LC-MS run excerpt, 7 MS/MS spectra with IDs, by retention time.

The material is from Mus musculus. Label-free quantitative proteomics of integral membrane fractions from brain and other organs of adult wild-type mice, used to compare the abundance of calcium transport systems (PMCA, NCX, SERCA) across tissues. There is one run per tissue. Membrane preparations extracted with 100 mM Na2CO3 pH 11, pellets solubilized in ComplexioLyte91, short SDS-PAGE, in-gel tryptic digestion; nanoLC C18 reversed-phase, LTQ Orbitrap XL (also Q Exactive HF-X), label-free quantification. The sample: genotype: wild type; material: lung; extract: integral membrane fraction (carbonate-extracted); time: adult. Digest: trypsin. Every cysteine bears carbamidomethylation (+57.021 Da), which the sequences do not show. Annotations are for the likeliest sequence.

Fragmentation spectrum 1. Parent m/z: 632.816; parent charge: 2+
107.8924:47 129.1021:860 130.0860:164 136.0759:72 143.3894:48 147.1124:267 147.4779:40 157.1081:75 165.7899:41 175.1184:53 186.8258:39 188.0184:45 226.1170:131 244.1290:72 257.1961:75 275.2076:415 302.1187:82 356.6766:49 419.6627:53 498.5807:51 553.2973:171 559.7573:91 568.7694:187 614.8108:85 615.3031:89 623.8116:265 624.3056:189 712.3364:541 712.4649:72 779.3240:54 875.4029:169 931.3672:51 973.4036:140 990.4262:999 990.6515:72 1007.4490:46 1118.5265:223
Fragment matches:
147.1124,y1 +K
275.2076,y2 +K
553.2973,y4 +YD
712.3364,b7
356.6766,b7++
875.4029,b8 +Y
990.4262,b9 +D
1118.5265,b10 +K
129.1021,y1-H2O
130.0860,y1-NH3
257.1961,y2-H2O
973.4036,b9-NH3
623.8116,parent-H2O++
624.3056,parent-NH3++
244.1290,int(DK)
136.0759,immonium Y
Proposed sequence: RPTANGDYDKK, 0.90
PTMs: none
Bond coverage: 4 of 10
Protein: Claudin-5 (Cldn5, O54942)
Taxon: Mus musculus
Neutral mass: 1263.617 Da

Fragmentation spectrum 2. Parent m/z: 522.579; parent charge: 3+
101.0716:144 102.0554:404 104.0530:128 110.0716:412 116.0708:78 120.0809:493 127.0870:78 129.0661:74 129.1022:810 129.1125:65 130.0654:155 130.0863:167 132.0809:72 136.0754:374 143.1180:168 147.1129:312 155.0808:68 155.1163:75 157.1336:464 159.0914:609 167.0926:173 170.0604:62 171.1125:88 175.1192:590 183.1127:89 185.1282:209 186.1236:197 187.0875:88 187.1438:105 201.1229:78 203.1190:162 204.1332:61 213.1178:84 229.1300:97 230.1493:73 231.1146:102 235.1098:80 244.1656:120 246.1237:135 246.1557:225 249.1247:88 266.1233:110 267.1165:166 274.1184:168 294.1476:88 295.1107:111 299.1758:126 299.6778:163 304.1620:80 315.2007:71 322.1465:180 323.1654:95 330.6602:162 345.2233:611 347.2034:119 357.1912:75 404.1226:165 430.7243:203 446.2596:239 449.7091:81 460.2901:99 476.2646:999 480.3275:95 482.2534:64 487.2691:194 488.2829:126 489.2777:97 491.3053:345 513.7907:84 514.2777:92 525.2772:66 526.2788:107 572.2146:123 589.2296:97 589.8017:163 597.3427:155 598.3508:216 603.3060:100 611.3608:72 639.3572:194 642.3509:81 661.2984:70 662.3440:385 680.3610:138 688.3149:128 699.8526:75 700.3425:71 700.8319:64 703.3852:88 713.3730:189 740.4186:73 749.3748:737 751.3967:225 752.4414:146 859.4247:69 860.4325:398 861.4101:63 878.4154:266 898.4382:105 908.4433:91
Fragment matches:
175.1192,y1 +R
246.1557,y2 +A
345.2233,y3 +V
476.2646,y4 +M
662.3440,y5 +W
749.3748,y6 +S
878.4154,y7 +E
186.1236,b2 +GK
688.3149,b6
229.1300,y2-NH3
323.1654,y5-NH3++
572.2146,b5-NH3
404.1226,int(CDQ)
101.0716,immonium Q
102.0554,immonium E
104.0530,immonium M
129.1125,immonium R
159.0914,immonium W
Proposed sequence: GKCDQVESWMVAR, 0.99
PTMs: only the fixed ones
Bond coverage: 8 of 12
Protein: Spectrin alpha chain, erythrocytic 1 (Spta1, P08032)
Taxon: Mus musculus
Neutral mass: 1564.715 Da

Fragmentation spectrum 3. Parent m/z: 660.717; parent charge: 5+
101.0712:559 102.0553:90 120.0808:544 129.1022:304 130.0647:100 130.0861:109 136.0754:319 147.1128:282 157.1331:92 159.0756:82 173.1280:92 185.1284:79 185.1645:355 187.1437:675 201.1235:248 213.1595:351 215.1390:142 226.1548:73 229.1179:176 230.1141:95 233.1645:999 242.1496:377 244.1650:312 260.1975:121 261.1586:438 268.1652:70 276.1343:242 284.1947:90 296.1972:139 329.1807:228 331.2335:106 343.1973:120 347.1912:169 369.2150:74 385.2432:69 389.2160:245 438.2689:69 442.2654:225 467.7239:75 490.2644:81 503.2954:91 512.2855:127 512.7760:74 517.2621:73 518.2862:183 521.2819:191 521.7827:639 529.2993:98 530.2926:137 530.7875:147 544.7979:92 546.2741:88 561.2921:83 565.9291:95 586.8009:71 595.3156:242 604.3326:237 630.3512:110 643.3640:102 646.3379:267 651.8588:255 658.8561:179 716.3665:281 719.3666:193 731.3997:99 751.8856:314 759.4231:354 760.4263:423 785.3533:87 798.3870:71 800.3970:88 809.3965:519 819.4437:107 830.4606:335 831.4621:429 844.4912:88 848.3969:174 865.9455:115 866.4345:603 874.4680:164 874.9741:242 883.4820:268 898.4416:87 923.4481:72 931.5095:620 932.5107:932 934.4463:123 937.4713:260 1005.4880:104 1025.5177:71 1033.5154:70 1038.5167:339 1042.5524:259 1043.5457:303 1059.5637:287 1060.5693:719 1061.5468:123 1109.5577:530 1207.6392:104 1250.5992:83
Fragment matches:
147.1128,y1 +K
244.1650,y2 +P
503.2954,y4 +MK
731.3997,y6 +VE
544.7979,y9++ +NSR
658.8561,y11++ +DI
716.3665,y12++ +D
751.8856,y13++ +A
809.3965,y14++ +D
865.9455,y15++ +L
923.4481,y16++ +D
276.1343,b2 +M(ox)K
561.2921,b4 +VW
934.4463,b8
467.7239,b8++
1033.5154,b9 +V
517.2621,b9++
785.3533,b13++
129.1022,y1-H2O
130.0861,y1-NH3
226.1548,y2-H2O
800.3970,y14-H2O++
101.0712,immonium Q
102.0553,immonium E
136.0754,immonium Y
Proposed sequence: M(ox)KVWTSGQVEEYDLDADDINSRVEMKPK, 0.99
PTMs: oxidation on M1
Bond coverage: 15 of 27
Protein: Aquaporin-1 (Aqp1, Q02013)
Taxon: Mus musculus
Neutral mass: 3298.549 Da
Further peaks fit a co-eluting peptide: LFQTALQEEIK/2 at m/z 660.36, with y2 260.1975, b2 261.1586, b3 389.2160, b4 490.2644, y4 518.2862, y5 646.3379, y6 759.4231, y7 830.4606, y8 931.5095, y9 1059.5637

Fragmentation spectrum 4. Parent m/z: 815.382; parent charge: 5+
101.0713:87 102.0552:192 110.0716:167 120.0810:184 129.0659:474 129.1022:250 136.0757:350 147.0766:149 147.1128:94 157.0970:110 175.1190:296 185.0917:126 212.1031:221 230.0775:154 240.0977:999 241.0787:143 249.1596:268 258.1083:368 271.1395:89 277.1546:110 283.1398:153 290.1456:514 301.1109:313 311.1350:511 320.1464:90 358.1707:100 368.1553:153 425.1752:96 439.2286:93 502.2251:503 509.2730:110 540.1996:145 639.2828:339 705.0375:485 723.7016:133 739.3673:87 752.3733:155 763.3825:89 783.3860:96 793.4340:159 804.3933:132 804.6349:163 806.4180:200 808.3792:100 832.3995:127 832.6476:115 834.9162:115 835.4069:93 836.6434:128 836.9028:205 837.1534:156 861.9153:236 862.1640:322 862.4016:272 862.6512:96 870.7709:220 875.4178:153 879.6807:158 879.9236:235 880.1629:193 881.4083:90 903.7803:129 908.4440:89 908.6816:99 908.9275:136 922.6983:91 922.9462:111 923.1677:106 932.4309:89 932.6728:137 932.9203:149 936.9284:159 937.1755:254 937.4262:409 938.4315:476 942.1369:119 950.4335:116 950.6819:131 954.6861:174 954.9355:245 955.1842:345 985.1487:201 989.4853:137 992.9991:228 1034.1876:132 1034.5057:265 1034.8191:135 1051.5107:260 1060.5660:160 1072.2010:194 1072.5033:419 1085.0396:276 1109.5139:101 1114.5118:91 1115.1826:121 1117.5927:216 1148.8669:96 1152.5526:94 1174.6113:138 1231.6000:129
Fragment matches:
175.1190,y1 +R
290.1456,y2 +D
502.2251,y4 +PD
639.2828,y5 +H
320.1464,y5++
752.3733,y6 +L
881.4083,y7 +E
938.4315,y8 +G
1051.5107,y9 +I
705.0375,y18+++
870.7709,y23+++
903.7803,y24+++ +V
942.1369,y25+++ +D
985.1487,y26+++ +E
1072.2010,y28+++ +NF
1115.1826,y29+++ +E
1148.8669,y30+++ +T
258.1083,b2 +EQ
1034.5057,y9-NH3
240.0977,b2-H2O
241.0787,b2-NH3
311.1350,b3-H2O
368.1553,b4-H2O
425.1752,b5-H2O
540.1996,b6-H2O
102.0552,a1
129.0659,int(AG)
129.1022,int(VG-CO)
157.0970,int(VG)
230.0775,int(GGD)
249.1596,int(YI-CO)
277.1546,int(YI)
101.0713,immonium Q
110.0716,immonium H
120.0810,immonium F
136.0757,immonium Y
Proposed sequence: EQAGGDATENFEDVGHSTDARELSKTYIIGELHPDDR, 0.99
PTMs: none
Bond coverage: 17 of 36
Protein: Cytochrome b5 (Cyb5a, P56395)
Taxon: Mus musculus
Neutral mass: 4071.874 Da

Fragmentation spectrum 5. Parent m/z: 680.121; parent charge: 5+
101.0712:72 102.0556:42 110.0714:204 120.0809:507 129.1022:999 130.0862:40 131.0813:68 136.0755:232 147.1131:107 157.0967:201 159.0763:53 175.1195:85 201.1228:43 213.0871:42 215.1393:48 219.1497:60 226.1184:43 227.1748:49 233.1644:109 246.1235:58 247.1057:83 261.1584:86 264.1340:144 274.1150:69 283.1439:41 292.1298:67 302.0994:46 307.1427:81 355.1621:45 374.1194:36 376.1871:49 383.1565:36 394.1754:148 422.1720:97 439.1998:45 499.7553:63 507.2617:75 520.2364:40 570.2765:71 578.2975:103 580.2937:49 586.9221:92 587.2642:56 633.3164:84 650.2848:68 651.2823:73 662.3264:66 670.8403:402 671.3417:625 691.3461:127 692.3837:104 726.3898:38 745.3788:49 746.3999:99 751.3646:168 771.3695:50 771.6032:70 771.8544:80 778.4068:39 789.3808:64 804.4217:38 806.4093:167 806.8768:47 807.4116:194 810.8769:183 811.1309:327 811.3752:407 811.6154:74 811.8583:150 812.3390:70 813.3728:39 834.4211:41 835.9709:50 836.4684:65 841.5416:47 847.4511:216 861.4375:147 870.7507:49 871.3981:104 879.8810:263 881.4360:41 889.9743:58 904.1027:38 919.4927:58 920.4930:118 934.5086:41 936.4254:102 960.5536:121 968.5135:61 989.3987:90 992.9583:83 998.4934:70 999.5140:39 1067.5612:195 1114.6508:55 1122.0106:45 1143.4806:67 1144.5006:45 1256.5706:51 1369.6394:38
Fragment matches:
175.1195,y1 +R
691.3461,y5
804.4217,y6 +L
861.4375,y7 +G
998.4934,y8 +H
499.7553,y8++
879.8810,y14++
586.9221,y14+++
936.4254,y15++ +I
992.9583,y16++ +L
662.3264,y16+++
751.3646,y19+++ +PGI
870.7507,y22+++ +KDD
157.0967,b2 +GV
650.2848,b13++
226.1184,b3-H2O
129.1022,a2
374.1194,int(DEE)
102.0556,immonium E
110.0714,immonium H
120.0809,immonium F
Proposed sequence: GVSADEEVKDDPGILIHSCNFDHGLCGWIR, 0.90
PTMs: only the fixed ones
Bond coverage: 12 of 29
Protein: Nephronectin (Npnt, Q91V88)
Taxon: Mus musculus
Neutral mass: 3395.569 Da
Further peaks fit a co-eluting peptide: QYFLDLALSCK/2 at m/z 679.34, with y1 147.1131, b2 292.1298, y2 307.1427, y3 394.1754, b3 439.1998, y4 507.2617, y5 578.2975, y7 806.4093, y8 919.4927

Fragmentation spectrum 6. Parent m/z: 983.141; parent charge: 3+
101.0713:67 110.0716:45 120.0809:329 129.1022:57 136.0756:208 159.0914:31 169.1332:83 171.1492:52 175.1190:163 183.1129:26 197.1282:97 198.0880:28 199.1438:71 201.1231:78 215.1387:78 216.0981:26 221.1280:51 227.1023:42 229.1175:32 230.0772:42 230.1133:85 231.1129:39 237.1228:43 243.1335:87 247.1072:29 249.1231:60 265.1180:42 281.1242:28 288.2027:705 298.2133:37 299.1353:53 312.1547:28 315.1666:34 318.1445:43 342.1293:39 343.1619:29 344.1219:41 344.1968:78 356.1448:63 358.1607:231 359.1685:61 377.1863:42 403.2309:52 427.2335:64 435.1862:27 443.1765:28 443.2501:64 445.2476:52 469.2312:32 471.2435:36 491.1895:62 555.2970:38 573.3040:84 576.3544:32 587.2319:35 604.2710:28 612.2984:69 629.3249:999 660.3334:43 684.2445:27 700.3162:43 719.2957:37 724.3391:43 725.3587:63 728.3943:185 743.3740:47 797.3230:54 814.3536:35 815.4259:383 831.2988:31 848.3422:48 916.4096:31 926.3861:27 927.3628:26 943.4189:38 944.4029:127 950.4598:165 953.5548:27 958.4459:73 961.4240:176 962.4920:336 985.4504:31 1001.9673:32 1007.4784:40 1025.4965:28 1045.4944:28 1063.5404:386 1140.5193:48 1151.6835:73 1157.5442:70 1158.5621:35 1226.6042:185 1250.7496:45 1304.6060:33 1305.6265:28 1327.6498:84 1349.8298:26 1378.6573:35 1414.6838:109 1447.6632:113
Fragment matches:
175.1190,y1 +R
288.2027,y2 +I
403.2309,y3 +D
629.3249,y5 +PE
315.1666,y5++
728.3943,y6 +V
815.4259,y7 +S
962.4920,y8 +F
1063.5404,y9 +T
1226.6042,y10 +Y
1327.6498,y11 +T
1414.6838,y12 +S
243.1335,b2 +LE
358.1607,b3 +D
471.2435,b4 +I
700.3162,b6 +ND
814.3536,b7 +N
961.4240,b8 +F
1157.5442,b10 +PV
1304.6060,b11 +F
612.2984,y5-NH3
797.3230,b7-NH3
943.4189,b8-H2O
944.4029,b8-NH3
1140.5193,b10-NH3
215.1387,a2
443.2501,a4
169.1332,int(PV-CO)
197.1282,int(PV)
198.0880,int(QS-H2O)
201.1231,int(DI-CO)
216.0981,int(QS)
221.1280,int(FT-CO)
227.1023,int(PE)
229.1175,int(DI)
230.0772,int(ND)
230.1133,int(TQ)
231.1129,int(FT-H2O)
237.1228,int(TY-CO)
247.1072,int(TY-H2O)
249.1231,int(FT)
265.1180,int(TY)
342.1293,int(PED)
343.1619,int(DIN)
344.1219,int(NDN)
344.1968,int(FPV)
359.1685,int(NFP)
445.2476,int(PVFT)
491.1895,int(NDNF)
573.3040,int(PVFTQ)
660.3334,int(PVFTQS)
101.0713,immonium Q
120.0809,immonium F
136.0756,immonium Y
Proposed sequence: LEDINDNFPVFTQSTYTFSVPEDIR, 0.99
PTMs: none
Bond coverage: 19 of 24
Protein: Cadherin-5 (Cdh5, P55284)
Taxon: Mus musculus
Neutral mass: 2946.401 Da

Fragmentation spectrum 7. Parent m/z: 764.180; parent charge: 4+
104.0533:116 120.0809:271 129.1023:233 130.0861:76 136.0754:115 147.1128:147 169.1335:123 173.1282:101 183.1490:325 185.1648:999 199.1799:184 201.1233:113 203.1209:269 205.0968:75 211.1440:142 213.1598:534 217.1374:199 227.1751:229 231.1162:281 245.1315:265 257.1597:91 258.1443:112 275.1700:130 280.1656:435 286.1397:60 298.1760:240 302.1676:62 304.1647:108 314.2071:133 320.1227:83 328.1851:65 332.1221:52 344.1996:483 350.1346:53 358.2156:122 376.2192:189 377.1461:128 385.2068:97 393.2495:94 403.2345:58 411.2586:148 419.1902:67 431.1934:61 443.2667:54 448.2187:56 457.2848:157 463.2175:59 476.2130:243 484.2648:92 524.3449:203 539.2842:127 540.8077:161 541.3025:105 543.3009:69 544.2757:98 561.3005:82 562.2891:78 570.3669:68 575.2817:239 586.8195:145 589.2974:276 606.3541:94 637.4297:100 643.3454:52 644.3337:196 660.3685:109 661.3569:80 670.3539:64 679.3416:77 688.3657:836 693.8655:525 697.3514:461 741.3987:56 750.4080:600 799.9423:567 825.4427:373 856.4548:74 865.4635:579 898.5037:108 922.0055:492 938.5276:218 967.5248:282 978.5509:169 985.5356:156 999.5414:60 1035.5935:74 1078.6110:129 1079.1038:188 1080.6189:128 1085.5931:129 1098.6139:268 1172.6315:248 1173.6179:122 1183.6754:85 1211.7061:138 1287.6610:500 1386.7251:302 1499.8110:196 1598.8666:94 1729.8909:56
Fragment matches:
147.1128,y1 +K
275.1700,y2 +Q
376.2192,y3 +T
539.2842,y4 +Y
697.3514,y6 +GT
825.4427,y7 +K
938.5276,y8 +I
1085.5931,y9 +F
543.3009,y9++
1172.6315,y10 +S
586.8195,y10++
1287.6610,y11 +D
644.3337,y11++
1386.7251,y12 +V
693.8655,y12++
1499.8110,y13 +L
750.4080,y13++
1598.8666,y14 +V
799.9423,y14++
865.4635,y15++ +M
922.0055,y16++ +I
978.5509,y17++ +L
1078.6110,y19++ +SI
1183.6754,y21++ +PI
213.1598,b2 +VI
385.2068,b4 +GD
589.2974,b6 +FG
688.3657,b7 +V
898.5037,b9 +PI
985.5356,b10 +S
1098.6139,b11 +I
1211.7061,b12 +L
129.1023,y1-H2O
130.0861,y1-NH3
257.1597,y2-H2O
258.1443,y2-NH3
679.3416,y6-H2O
741.3987,y13-H2O++
856.4548,y15-H2O++
670.3539,b7-H2O
967.5248,b10-H2O
1080.6189,b11-H2O
185.1648,a2
561.3005,a6
660.3685,a7
173.1282,int(IS-CO)
183.1490,int(PI-CO)
199.1799,int(IL-CO)
201.1233,int(IS)
203.1209,int(MV-CO)
205.0968,int(FG)
211.1440,int(PI)
217.1374,int(IM-CO)
227.1751,int(IL)
231.1162,int(MV)
245.1315,int(IM)
280.1656,int(PIS-H2O)
286.1397,int(IGD)
298.1760,int(PIS)
304.1647,int(FGV)
314.2071,int(ISI)
320.1227,int(GDF)
328.1851,int(LVD)
332.1221,int(DSF-H2O)
344.1996,int(IMV)
350.1346,int(DSF)
358.2156,int(LIM)
377.1461,int(GDFG)
411.2586,int(PISI)
419.1902,int(DFGV)
443.2667,int(MVLV)
457.2848,int(LIMV)
463.2175,int(DSFI)
524.3449,int(PISIL)
637.4297,int(PISILI)
104.0533,immonium M
120.0809,immonium F
136.0754,immonium Y
1079.1038,y19++ isotope
Proposed sequence: VIGDFGVPISILIMVLVDSFIKGTYTQK, 0.99
PTMs: none
Bond coverage: 22 of 27
Protein: Band 3 anion transport protein (Slc4a1, P04919)
Taxon: Mus musculus
Neutral mass: 3052.691 Da